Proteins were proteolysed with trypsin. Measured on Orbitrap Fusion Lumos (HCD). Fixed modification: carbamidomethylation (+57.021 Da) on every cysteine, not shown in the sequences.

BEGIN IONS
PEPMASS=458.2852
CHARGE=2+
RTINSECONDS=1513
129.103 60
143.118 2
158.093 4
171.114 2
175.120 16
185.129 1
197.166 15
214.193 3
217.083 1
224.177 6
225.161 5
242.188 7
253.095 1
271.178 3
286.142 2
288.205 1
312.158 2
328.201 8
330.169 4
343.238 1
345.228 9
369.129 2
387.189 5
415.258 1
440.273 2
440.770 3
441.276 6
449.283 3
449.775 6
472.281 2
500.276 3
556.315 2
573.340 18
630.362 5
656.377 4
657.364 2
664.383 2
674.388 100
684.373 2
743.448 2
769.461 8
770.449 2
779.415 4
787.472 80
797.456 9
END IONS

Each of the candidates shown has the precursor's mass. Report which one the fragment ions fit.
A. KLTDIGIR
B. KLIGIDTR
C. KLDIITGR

A; KLTDIGIR. Matched ions (b and y): 8 for A, 4 for B and 4 for C.

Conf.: 0.99
Peak labels: 674.39 y6, 787.47 y7, 573.34 y5, 175.12 y1, 345.23 y3, 769.46 y7-H2O, 328.20 y3-NH3, 242.19 b2, 224.18 b2-H2O, 449.78 p-NH3++, 225.16 b2-NH3, 387.19 internal-TDIG, 656.38 y6-H2O, 330.17 internal-LTD, 158.09 y1-NH3, 271.18 y2-NH3, 214.19 a2, 449.28 p-H2O++, 312.16 internal-LTD-H2O, 556.32 y5-NH3, 171.11 internal-IG, 657.36 y6-NH3, 770.45 y7-NH3, 286.14 internal-DIG, 143.12 internal-IG-CO, 217.08 internal-TD, 288.21 y2, 343.24 b3